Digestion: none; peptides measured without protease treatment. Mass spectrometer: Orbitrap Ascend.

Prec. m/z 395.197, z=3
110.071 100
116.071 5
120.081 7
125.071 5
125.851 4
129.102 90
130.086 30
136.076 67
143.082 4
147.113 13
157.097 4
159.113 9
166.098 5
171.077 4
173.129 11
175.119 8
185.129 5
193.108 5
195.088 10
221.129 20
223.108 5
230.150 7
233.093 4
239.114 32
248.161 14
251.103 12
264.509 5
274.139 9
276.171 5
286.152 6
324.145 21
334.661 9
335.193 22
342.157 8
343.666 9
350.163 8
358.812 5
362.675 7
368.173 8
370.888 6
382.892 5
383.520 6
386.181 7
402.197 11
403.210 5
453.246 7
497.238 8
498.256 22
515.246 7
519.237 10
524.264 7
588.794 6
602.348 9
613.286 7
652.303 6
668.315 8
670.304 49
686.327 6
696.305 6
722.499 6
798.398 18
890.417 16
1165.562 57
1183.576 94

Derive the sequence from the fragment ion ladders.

Precursor m/z = 395.197, charge = 3+, neutral mass = 1182.569 Da.

The y series goes from the C-terminus, and its starting value is water plus a proton (19.018):
y1 147.113: +128.095 = K
y2 248.161: +101.048 = T
y3 335.193: +87.032 = S
y4 498.256: +163.063 = Y
y5 613.286: +115.030 = D
y6 670.304: +57.018 = G
y7 798.398: +128.094 = K
Intact peptide (MH+) less the final y ion: 385.18 = residues not identified by this step

b series, read from the N-terminus, starting from a proton (1.007):
b2 239.114: +238.107 = a mass that would fit H + T
b3 386.181: +147.067 = F
b? 686.327: +300.146 = residues not identified by this step

Result: (238.107 Da)FKGDYSTK, incomplete where a mass is shown.

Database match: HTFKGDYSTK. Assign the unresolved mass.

238.107 Da is HT, whose residues add up to 238.107.
Peptide mass: 1182.567 Da (calculated).

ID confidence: 99%
Ion assignments: imm(H) (110.07); prec (1183.58); y1-H2O (129.10); imm(Y) (136.08); y6 (670.30); b2 (239.11); y1-NH3 (130.09); y4 (498.26); y3 (335.19); y7 (798.40); y2 (248.16); y1 (147.11); int YS (251.10); b9++ (519.24); b6++ (343.67); b6-H2O++ (334.66); b6-H2O (668.32); b3-H2O (368.17); y2-H2O (230.15); y9-NH3++ (515.25); b3 (386.18); imm(F) (120.08); y5 (613.29); b6 (686.33); y6-H2O (652.30); b5++ (286.15); y2-NH3++ (116.07); int YS-CO (223.11); int FK (276.17); int YS-H2O (233.09)